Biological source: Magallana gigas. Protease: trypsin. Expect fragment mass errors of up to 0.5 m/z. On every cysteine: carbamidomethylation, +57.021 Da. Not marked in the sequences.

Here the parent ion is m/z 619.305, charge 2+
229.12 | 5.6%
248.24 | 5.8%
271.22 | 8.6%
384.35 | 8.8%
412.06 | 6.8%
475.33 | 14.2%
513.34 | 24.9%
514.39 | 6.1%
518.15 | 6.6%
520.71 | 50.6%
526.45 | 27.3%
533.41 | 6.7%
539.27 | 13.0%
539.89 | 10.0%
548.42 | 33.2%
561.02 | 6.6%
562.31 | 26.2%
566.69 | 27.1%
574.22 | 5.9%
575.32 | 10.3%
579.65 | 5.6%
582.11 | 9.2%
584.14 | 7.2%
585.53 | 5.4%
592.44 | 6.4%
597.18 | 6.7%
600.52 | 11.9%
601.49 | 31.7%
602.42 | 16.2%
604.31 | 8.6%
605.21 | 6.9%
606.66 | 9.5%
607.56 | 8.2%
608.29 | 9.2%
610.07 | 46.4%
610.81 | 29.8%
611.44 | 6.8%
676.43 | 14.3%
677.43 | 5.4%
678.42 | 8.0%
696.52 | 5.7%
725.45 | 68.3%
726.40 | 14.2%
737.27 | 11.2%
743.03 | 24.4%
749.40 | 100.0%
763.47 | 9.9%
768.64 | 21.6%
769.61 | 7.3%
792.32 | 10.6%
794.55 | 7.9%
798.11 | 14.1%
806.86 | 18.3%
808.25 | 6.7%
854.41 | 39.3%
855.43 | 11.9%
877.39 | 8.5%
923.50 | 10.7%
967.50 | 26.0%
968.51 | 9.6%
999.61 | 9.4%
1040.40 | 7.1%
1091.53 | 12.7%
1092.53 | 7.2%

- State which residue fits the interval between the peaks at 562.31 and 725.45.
  Here the gap is 163.14, a match for tyrosine (Y) with its residue mass of 163.06.

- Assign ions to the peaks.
  475.33 is y4 | 562.31 is y5 | 725.45 is y6 | 854.41 is y7 | 967.50 is y8 | 548.42 is y9^2 | 271.22 is b3 | 384.35 is b4 | 513.34 is b5 | 676.43 is b6 | 763.47 is b7 | 1091.53 is b10 | 610.07 is p-H2O^2 | 514.39 is b5+i | 677.43 is b6+i | 726.40 is y6+i | 855.43 is y7+i | 968.51 is y8+i | 1092.53 is b10+i

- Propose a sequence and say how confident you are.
  - AAQLEYSEAQK, probability 99%

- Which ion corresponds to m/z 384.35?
  At m/z 384.35: b4, corresponding to the first 4 residues (AAQL), charge 1+.

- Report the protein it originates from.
  26S proteasome non-ATPase regulatory subunit 3 (CGI_10019059, K1R4I2), residues 93 to 103; the same sequence is also encoded elsewhere (other genes: 4).

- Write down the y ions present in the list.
  y4, y5, y6, y7, y8 and y9.

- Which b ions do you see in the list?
  b3, b4, b5, b6, b7 and b10.